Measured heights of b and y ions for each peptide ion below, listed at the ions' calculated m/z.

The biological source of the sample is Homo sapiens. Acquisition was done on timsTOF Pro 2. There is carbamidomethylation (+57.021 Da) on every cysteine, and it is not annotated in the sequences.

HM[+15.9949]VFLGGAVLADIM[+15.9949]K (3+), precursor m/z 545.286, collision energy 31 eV
294.148 | 999 (y2+)
522.259 | 685 (y4+)
593.296 | 503 (y5+)
706.380 | 940 (y6+)
758.365 | 503 (b7+)
805.449 | 411 (y7+)
829.403 | 868 (b8+)
928.471 | 340 (b9+)

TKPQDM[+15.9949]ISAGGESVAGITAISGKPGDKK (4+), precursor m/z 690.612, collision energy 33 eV
275.208 | 548 (y2+)
359.165 | 630 (b6++)
465.274 | 868 (y9++)
494.742 | 931 (b9++)
544.309 | 529 (y5+)
551.317 | 999 (y11++)
570.288 | 558 (b5+)
636.370 | 412 (y13++)
659.801 | 572 (b13++)
671.888 | 761 (y14++)
672.404 | 68 (y6+)
717.324 | 349 (b6+)
721.422 | 262 (y15++)
729.425 | 509 (y7+)
764.938 | 417 (y16++)
816.457 | 572 (y8+)
829.460 | 500 (y17++)
830.408 | 553 (b7+)
857.970 | 664 (y18++)
886.481 | 437 (y19++)
917.440 | 417 (b8+)
922.000 | 490 (y20++)
929.541 | 407 (y9+)
965.516 | 577 (y21++)
988.477 | 393 (b9+)
1000.579 | 635 (y10+)
1101.626 | 402 (y11+)
1102.520 | 625 (b11+)
1271.732 | 446 (y13+)

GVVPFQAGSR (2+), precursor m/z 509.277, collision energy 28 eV
256.166 | 498 (b3+)
390.210 | 703 (y4+)
518.268 | 457 (y5+)
665.337 | 333 (y6+)
756.404 | 457 (b8+)
762.389 | 999 (y7+)
861.458 | 423 (y8+)

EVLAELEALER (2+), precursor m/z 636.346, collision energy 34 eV
413.239 | 697 (b4+)
417.246 | 685 (y3+)
488.283 | 337 (y4+)
542.282 | 588 (b5+)
617.325 | 457 (y5+)
730.409 | 337 (y6+)
855.446 | 57 (b8+)
859.452 | 759 (y7+)
930.489 | 999 (y8+)
1043.573 | 691 (y9+)
1097.573 | 777 (b10+)

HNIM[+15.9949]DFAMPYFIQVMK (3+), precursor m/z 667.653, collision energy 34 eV
252.109 | 443 (b2+)
365.193 | 644 (b3+)
423.184 | 891 (b7++)
505.280 | 484 (y4+)
512.229 | 654 (b4+)
513.278 | 716 (y8++)
578.798 | 793 (y9++)
614.317 | 602 (y10++)
618.364 | 417 (y5+)
627.255 | 757 (b5+)
692.297 | 808 (b11++)
765.433 | 901 (y6+)
774.324 | 463 (b6+)
845.361 | 999 (b7+)
928.496 | 433 (y7+)
976.402 | 412 (b8+)
1025.549 | 675 (y8+)
1156.589 | 412 (y9+)

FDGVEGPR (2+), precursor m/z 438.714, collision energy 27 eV
329.193 | 678 (y3+)
419.193 | 339 (b4+)
458.236 | 777 (y4+)
614.326 | 935 (y6+)
729.353 | 999 (y7+)

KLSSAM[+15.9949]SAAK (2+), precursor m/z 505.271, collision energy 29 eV
376.219 | 677 (y4+)
681.324 | 711 (y7+)
768.356 | 572 (y8+)
863.429 | 999 (b9+)
881.440 | 508 (y9+)

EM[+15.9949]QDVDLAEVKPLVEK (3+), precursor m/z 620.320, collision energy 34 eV
405.144 | 712 (b3+)
506.806 | 780 (y9++)
520.171 | 856 (b4+)
563.348 | 631 (y10++)
585.361 | 668 (y5+)
619.239 | 818 (b5+)
620.861 | 830 (y11++)
713.456 | 793 (y6+)
727.909 | 974 (y13++)
734.266 | 537 (b6+)
791.938 | 575 (y14++)
812.524 | 425 (y7+)
847.350 | 556 (b7+)
941.567 | 705 (y8+)
1012.604 | 999 (y9+)
1240.715 | 350 (y11+)
1339.783 | 300 (y12+)

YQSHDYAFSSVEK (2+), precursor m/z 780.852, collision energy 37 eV
276.155 | 420 (y2+)
375.224 | 579 (y3+)
379.161 | 433 (b3+)
516.220 | 919 (b4+)
549.288 | 926 (y5+)
631.247 | 553 (b5+)
767.393 | 573 (y7+)
794.310 | 999 (b6+)
865.348 | 340 (b7+)
930.457 | 460 (y8+)
1012.416 | 433 (b8+)
1045.484 | 546 (y9+)
1099.448 | 979 (b9+)
1269.575 | 313 (y11+)
1285.548 | 466 (b11+)
1414.591 | 639 (b12+)

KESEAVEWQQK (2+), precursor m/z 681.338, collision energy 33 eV
275.171 | 963 (y2+)
474.219 | 502 (b4+)
545.257 | 999 (b5+)
589.309 | 603 (y4+)
644.325 | 142 (b6+)
718.352 | 355 (y5+)
773.368 | 644 (b7+)
817.420 | 390 (y6+)
888.457 | 375 (y7+)
959.447 | 380 (b8+)
1017.500 | 309 (y8+)
1087.505 | 289 (b9+)
1104.532 | 563 (y9+)
1215.564 | 238 (b10+)
1233.575 | 355 (y10+)

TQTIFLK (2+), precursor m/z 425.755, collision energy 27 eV
230.114 | 107 (b2+)
260.197 | 350 (y2+)
407.265 | 222 (y3+)
444.245 | 263 (b4+)
520.349 | 327 (y4+)
621.397 | 999 (y5+)
704.398 | 112 (b6+)
749.456 | 142 (y6+)

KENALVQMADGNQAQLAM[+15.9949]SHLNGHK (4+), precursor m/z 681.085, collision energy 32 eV
258.145 | 810 (b2+)
284.172 | 299 (y2+)
341.193 | 546 (y3+)
392.222 | 709 (b7++)
443.225 | 365 (b4+)
470.227 | 634 (y8++)
550.774 | 577 (b10++)
556.309 | 999 (b5+)
562.287 | 436 (y10++)
568.320 | 392 (y5+)
636.306 | 616 (b12++)
655.377 | 788 (b6+)
661.835 | 783 (y12++)
700.335 | 546 (b13++)
705.379 | 449 (y6+)
782.886 | 616 (y14++)
783.436 | 312 (b7+)
792.411 | 440 (y7+)
811.397 | 387 (y15++)
868.910 | 664 (y16++)
904.429 | 629 (y17++)
914.476 | 207 (b8+)
965.461 | 290 (b18++)
969.949 | 462 (y18++)
1010.484 | 528 (y9+)
1033.978 | 620 (y19++)
1123.568 | 114 (y10+)
1157.562 | 255 (b11+)
1271.605 | 189 (b12+)
1322.663 | 361 (y12+)